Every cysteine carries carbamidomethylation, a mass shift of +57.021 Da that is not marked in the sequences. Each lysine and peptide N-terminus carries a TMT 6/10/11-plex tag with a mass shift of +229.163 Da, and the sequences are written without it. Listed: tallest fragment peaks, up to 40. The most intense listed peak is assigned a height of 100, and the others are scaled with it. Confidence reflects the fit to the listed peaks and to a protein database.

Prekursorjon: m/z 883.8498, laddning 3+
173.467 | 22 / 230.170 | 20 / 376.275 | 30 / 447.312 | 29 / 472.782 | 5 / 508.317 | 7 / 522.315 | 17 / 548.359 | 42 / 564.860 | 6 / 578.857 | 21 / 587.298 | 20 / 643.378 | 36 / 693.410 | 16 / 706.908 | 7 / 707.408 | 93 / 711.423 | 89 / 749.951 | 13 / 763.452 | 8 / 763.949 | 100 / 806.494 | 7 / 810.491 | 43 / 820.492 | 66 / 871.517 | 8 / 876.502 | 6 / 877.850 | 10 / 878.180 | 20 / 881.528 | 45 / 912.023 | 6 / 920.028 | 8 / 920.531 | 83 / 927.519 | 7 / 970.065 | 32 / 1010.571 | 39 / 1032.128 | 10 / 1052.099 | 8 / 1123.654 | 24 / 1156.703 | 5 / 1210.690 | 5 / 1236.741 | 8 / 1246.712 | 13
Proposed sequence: NQDKVIEQLLEAVYTAK, 99%
Chemical formula: C111[13C]12H204N25[15N]3O35
Monoisotopic mass: 2648.5358 Da
Cleavages seen: 14 of 16
Protein match: V-type proton ATPase subunit G (CTHT_0045530, G0S9E2)
Taxon: Chaetomium thermophilum
Neutral mass: 2648.528 Da
Residues whose order the peaks leave open: N1-D3
Fragment matches:
763.949 → b9^2
707.408 → b8^2
711.423 → y4
920.531 → b12^2
820.492 → b10^2
881.528 → y6
810.491 → y5
548.359 → y3
1010.571 → y7
643.378 → b7^2
970.065 → b13^2
376.275 → y1
447.312 → y2
1123.654 → y8
578.857 → b6^2
587.298 → b3
230.170 → whole tag
878.180 → precursor-NH3^3
522.315 → b5^2
693.410 → y4-H2O
1032.128 → y14^2
877.850 → precursor-H2O^3
1236.741 → y9
912.023 → b12-NH3^2
876.502 → b11-NH3^2
1156.703 → b6
472.782 → b4^2

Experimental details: Derived from Thermochaetoides thermophila. Sample details: strain: CGMCC 3.17990; material: mycelium; medium: CCM medium; time: 3 days growth; temperature: 30, 50 and 55 °C mixed in one TMT set; fraction: 13. For digestion, trypsin was used. The spectra come from Q Exactive Plus, and fragmentation was by HCD.